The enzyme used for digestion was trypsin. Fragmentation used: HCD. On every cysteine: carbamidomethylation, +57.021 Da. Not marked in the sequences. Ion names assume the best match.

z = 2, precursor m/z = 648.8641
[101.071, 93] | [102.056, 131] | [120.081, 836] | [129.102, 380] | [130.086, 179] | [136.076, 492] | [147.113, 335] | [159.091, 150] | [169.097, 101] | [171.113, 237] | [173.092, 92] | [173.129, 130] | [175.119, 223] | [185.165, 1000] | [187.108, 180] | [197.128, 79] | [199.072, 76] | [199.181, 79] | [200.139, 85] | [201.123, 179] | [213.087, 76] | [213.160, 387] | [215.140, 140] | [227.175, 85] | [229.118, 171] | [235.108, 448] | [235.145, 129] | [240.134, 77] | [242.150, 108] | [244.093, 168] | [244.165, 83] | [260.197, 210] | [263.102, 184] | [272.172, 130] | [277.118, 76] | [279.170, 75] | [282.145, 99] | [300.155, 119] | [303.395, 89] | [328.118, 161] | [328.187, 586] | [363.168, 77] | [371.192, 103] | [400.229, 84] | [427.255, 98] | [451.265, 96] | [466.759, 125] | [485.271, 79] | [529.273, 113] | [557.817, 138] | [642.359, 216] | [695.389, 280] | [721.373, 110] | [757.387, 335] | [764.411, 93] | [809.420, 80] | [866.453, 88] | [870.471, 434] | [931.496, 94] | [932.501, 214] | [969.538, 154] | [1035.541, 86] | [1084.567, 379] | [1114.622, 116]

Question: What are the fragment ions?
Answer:
101.071 immonium Q
102.056 immonium E
175.119 y_1
185.165 a_2
213.160 b_2
272.172 y_2
328.187 b_3
371.192 internal-LEQ
400.229 y_3
427.255 b_4
485.271 y_8++
529.273 y_4
642.359 y_5
757.387 y_6
870.471 y_7
969.538 y_8
1084.567 y_9

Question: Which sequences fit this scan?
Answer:
* VLDVIDLEQPR (99%)

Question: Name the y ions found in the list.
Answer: y1, y2, y3, y4, y5, y6, y7, y8 and y9.

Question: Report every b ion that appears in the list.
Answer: b2, b3 and b4.

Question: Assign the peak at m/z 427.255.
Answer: For m/z 427.255, the assignment is b_4: the first 4 residues (VLDV), charge 1+.

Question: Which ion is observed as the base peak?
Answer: At m/z 185.165: a_2, corresponding to the first 2 residues (VL), charge 1+, minus CO.